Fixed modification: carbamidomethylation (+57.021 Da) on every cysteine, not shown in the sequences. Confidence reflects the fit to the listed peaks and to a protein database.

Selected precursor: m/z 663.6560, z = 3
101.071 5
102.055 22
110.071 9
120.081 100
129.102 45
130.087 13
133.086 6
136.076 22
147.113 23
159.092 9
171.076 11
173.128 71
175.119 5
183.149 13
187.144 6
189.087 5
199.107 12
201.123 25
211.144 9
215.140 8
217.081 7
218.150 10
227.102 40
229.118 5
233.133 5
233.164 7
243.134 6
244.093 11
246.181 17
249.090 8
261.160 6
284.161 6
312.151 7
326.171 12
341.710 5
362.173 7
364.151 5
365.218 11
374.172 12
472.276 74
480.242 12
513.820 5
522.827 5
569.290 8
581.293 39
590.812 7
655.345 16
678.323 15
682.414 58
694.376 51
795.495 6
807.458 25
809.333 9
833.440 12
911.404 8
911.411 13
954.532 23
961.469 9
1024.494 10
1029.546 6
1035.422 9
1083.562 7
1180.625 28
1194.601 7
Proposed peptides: {"SLSSSM[+15.9949]AEPEFLLTDFAK": "firm, 99%"}
Elemental formula: C88H137N19O31S
Monoisotopic mass: 1987.9449 Da
Precursor mass error: +0.7 ppm
Bonds covered: 12 of 17
Protein's organism: Danio rerio
Order not fixed by the main ion series: S1-L2, S3-A7
Explained peaks: 147.113 y1, 218.150 y2, 365.218 y3, 480.242 y4, 581.293 y5, 694.376 y6, 807.458 y7, 954.532 y8, 1083.562 y9, 1180.625 y10, 590.812 y10++, 655.345 y11++, 201.123 b2, 809.333 b8, 1035.422 b10, 129.102 y1-H2O, 130.087 y1-NH3, 173.128 a2, 187.144 internal-LT-CO, 189.087 internal-TD-CO, 199.107 internal-EP-CO, 215.140 internal-LT, 217.081 internal-TD, 227.102 internal-EP, 233.164 internal-FL-CO, 261.160 internal-FL, 364.151 internal-TDF, 374.172 internal-PEF, 102.055 immonium E, 120.081 immonium F

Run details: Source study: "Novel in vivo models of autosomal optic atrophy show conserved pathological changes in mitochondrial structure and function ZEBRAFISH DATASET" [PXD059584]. organism=Danio rerio. Conditions of this sample: material: larval heads. Digest: trypsin. The instrument used was Q Exactive. Where isotope peaks gave a fragment's charge, it was converted to its singly charged m/z.